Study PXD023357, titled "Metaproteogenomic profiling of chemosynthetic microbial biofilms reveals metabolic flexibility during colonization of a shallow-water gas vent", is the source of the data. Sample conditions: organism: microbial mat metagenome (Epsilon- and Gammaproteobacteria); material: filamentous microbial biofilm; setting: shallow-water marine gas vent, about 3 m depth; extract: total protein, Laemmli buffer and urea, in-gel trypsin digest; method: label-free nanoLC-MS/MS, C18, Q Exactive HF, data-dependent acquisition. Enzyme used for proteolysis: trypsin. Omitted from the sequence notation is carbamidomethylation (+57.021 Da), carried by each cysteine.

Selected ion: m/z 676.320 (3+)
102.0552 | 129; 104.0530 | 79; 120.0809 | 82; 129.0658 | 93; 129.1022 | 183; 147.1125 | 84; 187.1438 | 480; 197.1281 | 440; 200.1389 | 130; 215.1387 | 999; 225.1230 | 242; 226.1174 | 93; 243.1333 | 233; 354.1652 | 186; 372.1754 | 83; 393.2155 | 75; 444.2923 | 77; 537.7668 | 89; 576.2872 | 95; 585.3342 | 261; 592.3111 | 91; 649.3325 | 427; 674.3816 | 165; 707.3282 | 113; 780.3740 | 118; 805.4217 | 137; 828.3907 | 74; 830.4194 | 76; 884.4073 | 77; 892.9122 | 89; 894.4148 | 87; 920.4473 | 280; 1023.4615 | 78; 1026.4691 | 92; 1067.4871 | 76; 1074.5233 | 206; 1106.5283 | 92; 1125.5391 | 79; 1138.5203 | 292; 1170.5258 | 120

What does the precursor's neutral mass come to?
2025.938 Da, the result of (m/z minus 1.00728) times 3.

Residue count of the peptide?
Number of residues: 17.

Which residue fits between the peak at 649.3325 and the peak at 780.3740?
The gap amounts to 131.0415; the matching residue is methionine (M) at residue mass 131.0405.

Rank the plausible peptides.
EIELEDKFENMGAQM(ox)VK
Probability: 99%

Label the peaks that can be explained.
102.0552: a1, 104.0530: M immonium, 120.0809: F immonium, 129.0658: internal GA, 129.1022: y1-H2O, 147.1125: y1, 215.1387: a2, 225.1230: b2-H2O, 243.1333: b2, 354.1652: b3-H2O, 372.1754: b3, 393.2155: y3, 585.3342: y6-CH4SO, 592.3111: y5, 649.3325: y6, 707.3282: y12++, 780.3740: y7, 828.3907: y14++, 830.4194: y8-CH4SO, 892.9122: y15++, 894.4148: y8, 1023.4615: y9, 1106.5283: y10-CH4SO, 1170.5258: y10

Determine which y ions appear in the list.
y1, y3, y5, y6, y7, y8, y9, y10, y12, y14 and y15.